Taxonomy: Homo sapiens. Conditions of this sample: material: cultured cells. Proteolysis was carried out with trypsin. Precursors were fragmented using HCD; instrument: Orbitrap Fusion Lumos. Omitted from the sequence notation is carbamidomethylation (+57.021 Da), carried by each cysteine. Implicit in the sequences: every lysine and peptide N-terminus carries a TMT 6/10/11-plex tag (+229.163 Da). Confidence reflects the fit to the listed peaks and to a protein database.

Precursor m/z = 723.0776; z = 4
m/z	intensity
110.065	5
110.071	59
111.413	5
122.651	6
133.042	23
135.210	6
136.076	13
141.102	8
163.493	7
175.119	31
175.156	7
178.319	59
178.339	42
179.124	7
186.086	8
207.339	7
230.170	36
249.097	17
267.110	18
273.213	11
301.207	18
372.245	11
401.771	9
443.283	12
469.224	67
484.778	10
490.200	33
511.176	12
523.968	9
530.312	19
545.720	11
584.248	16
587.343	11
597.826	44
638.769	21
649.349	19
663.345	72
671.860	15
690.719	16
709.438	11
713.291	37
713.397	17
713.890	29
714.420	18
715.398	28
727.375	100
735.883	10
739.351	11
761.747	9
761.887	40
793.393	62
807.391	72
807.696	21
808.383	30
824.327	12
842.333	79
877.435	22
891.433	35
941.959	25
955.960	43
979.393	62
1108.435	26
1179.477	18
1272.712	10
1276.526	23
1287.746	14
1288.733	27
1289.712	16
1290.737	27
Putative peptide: AAASGQPRPEMQCPAEHEEDMYR
Conf.: 99%
Lower-ranked matches: none
Formula: C116[13C]4H186N35[15N]O41S3; Cleavages seen: 19 of 22; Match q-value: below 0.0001; Protein's organism: Homo sapiens; Precursor neutral mass: 2888.281 Da; Order not fixed by the main ion series: P7-R8, P9-E10, M21-Y22
Fragment ions: y1 at 175.119; y3 at 469.224; y4 at 584.248; y5 at 713.291; y6 at 842.333; y7 at 979.393; y7(2+) at 490.200; y8 at 1108.435; y9 at 1179.477; y10 at 1276.526; y10(2+) at 638.769; b1 at 301.207; b2 at 372.245; b3 at 443.283; b4 at 530.312; b5 at 587.343; b6 at 715.398; b8(2+) at 484.778; b10(2+) at 597.826; b11(2+) at 663.345; b12(2+) at 727.375; b13(2+) at 807.391; b15(2+) at 891.433; b16(2+) at 955.960; b20(3+) at 807.696; y6-H2O at 824.327; y8-H2O(2+) at 545.720; a1 at 273.213; internal-GQ at 186.086; internal-EH-H2O at 249.097; internal-EH at 267.110; internal-HEED at 511.176; internal-PRPEMQ at 739.351; imm(H) at 110.071; imm(C(cam)) at 133.042; imm(Y) at 136.076; whole tag at 230.170